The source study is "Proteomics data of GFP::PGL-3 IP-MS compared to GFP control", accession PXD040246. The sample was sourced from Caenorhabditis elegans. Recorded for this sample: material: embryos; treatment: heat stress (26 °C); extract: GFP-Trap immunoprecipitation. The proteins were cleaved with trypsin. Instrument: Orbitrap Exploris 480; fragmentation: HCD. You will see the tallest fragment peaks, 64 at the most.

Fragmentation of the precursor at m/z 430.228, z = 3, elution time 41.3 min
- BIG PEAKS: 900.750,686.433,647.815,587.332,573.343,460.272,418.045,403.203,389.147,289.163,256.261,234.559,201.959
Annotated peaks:
y3 289.163
b3 389.147
y4 403.203
y6 587.332
Possible identities: {"C(cam)EVIISALNGGR": 0.90}
Calculated monoisotopic mass: 1287.6605 Da | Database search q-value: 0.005 | Protein: RRM domain-containing protein (sup-26, D5MCR3) | Species: Caenorhabditis elegans | Neutral mass: 1287.662 Da | Order not shown by the fragments: C1-V3, I4-S6, A7-L8, G10-R12